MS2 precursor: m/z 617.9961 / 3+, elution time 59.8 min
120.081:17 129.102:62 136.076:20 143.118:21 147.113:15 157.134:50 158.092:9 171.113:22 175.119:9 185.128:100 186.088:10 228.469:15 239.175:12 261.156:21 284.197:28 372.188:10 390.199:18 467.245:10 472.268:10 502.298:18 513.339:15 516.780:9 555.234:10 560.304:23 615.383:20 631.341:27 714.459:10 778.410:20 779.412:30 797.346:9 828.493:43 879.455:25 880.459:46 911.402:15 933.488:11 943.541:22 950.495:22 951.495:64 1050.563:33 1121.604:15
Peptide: MTHNALENINVIGQGLK - 90%
Modifications: none; Formula: C79H134N24O25S; Precursor error: -0.4 ppm; Bonds covered: 6 of 16; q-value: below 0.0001; Protein: Transmembrane and coiled-coil domains protein 1 (TMCC1, O94876); Position in protein: 37-53; Organism: Homo sapiens; Measured neutral mass: 1850.966 Da; Residues the ladder does not order: M1-A5, L6-N8, N10-V11, G13-L16
What each peak is:
- y1-18, 129.10
- y1, 147.11
- y5, 502.30
- b5, 555.23
- y6, 615.38
- y8, 828.49
- b8, 911.40
Probable co-eluting peptide: LAVATFAGIENK, 2+, precursor 617.35. Ions: b2 185.13, y2 261.16, b3 284.20, y3 390.20, y5 560.30, y6 631.34, y7 778.41, y8 879.46, y9 950.50

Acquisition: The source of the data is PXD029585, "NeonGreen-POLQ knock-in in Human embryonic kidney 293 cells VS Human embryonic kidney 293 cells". Derived from Homo sapiens. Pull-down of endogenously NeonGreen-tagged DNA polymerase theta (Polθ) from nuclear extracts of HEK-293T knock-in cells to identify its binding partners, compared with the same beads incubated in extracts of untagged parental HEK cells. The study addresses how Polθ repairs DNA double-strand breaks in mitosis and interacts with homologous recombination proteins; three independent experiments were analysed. The sample: strain: HEK-293T; material: nuclear extract; extract: mNeonGreen-Trap immunoprecipitation. Proteolysis: trypsin. Instrument used: Orbitrap Exploris 480. Fragmentation used: HCD.